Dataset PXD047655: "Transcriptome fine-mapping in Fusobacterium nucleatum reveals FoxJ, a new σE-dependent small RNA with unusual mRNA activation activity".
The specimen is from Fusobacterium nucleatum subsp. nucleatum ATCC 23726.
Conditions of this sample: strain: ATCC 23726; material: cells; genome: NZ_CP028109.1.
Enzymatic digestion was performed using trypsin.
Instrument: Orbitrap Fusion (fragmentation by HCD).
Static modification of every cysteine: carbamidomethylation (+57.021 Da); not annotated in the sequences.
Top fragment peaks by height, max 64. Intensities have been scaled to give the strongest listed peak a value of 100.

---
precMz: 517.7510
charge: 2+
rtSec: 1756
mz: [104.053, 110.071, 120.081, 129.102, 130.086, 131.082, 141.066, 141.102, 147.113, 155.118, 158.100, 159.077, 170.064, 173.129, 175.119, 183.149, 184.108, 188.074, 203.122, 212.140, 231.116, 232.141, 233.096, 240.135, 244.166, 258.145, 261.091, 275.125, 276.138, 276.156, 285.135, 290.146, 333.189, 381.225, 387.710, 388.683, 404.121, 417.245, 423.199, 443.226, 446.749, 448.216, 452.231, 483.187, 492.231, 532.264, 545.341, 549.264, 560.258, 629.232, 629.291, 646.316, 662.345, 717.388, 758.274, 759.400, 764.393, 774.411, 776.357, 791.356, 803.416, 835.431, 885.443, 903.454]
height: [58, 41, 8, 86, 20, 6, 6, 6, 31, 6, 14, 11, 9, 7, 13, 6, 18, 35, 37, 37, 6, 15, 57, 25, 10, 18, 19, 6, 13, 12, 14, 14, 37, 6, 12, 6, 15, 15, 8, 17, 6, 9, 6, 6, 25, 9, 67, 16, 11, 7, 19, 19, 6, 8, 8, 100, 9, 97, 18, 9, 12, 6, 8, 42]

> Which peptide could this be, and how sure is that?
1) MEGGDLREK (secure)

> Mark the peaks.
Imm-M 104.053; y1-H2O 129.102; y1-NH3 130.086; y1 147.113; a2 233.096; y2-H2O 258.145; b2 261.091; y2 276.156; y7²⁺ 387.710; y8-H2O²⁺ 443.226; y8²⁺ 452.231; y4 545.341; y6 717.388; y7 774.411; y8-H2O 885.443; y8 903.454

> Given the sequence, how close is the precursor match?
With a calculated m/z of 517.7504, the error comes to +1.2 ppm.

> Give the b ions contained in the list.
b2.

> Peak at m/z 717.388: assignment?
The peak at m/z 717.388 is assigned to y6, which represents the last 6 residues (GDLREK), charge 1+.